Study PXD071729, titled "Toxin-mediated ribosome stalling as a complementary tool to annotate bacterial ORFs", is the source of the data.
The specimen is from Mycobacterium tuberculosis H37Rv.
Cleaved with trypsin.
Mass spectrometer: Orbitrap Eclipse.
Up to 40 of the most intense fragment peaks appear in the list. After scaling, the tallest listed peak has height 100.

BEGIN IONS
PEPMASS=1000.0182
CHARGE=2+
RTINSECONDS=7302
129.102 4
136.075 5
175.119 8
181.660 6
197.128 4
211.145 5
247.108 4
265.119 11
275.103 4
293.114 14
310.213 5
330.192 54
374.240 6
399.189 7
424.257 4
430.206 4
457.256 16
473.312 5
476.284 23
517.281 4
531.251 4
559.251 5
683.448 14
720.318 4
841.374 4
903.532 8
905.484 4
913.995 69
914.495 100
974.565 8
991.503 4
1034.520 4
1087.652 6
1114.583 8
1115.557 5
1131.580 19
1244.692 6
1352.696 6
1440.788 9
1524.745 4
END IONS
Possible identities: {"GDTREPVIPFAQPDSLTR": "very likely"}
Modified residues: none
Elemental formula: C87H139N25O29
Calculated mass: 1998.0171 Da
Share of listed intensity explained: 54%
Species: Mycobacterium tuberculosis
Ions assigned:
175.119 → y1 +R
476.284 → y4 +SLT
1034.520 → y9
1131.580 → y10 +P
1440.788 → y13 +PVI
913.995 → y16^2 +TRE
430.206 → b4
559.251 → b5 +E
905.484 → y16-NH3^2
531.251 → a5
991.503 → prec-NH3^2
310.213 → int. PVI
914.495 → y16^2 isotope
Another precursor seems to contribute: EYIPSVDAGAQDAM(ox)QYGVLAGYPLVNLK (3+), giving b2 293.114, y3 374.240, y4 473.312, y6 683.448, y8 903.532, y9 974.565, y10 1087.652